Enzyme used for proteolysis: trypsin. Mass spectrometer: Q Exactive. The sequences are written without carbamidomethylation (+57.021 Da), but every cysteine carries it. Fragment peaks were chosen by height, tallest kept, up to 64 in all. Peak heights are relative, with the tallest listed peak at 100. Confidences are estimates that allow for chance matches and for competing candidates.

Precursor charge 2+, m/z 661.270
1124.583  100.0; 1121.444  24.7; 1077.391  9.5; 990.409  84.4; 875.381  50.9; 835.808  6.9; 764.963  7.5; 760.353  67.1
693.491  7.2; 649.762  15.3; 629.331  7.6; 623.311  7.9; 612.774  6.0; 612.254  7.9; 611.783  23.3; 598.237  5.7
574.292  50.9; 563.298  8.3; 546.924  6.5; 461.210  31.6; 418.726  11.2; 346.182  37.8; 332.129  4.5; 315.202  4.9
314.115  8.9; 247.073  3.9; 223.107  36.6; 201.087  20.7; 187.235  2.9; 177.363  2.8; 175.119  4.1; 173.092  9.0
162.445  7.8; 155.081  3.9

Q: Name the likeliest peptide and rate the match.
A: EAMDDGEIDGNR (high)

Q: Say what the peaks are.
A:
- 173.09: a2
- 175.12: y1
- 201.09: b2
- 247.07: MD internal
- 314.12: b3-H2O
- 332.13: b3
- 346.18: y3
- 461.21: y4
- 574.29: y5
- 760.35: y7
- 875.38: y8
- 990.41: y9
- 1121.44: y10

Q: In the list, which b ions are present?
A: b2 and b3.

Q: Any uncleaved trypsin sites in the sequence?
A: No missed sites.

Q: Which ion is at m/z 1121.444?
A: That's y10 at m/z 1121.444, in other words the last 10 residues (MDDGEIDGNR), charge 1+.

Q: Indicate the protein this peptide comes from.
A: Nucleolin (LOC113049607, A0A6P6K7N6, Carassius auratus), residues 606 to 617.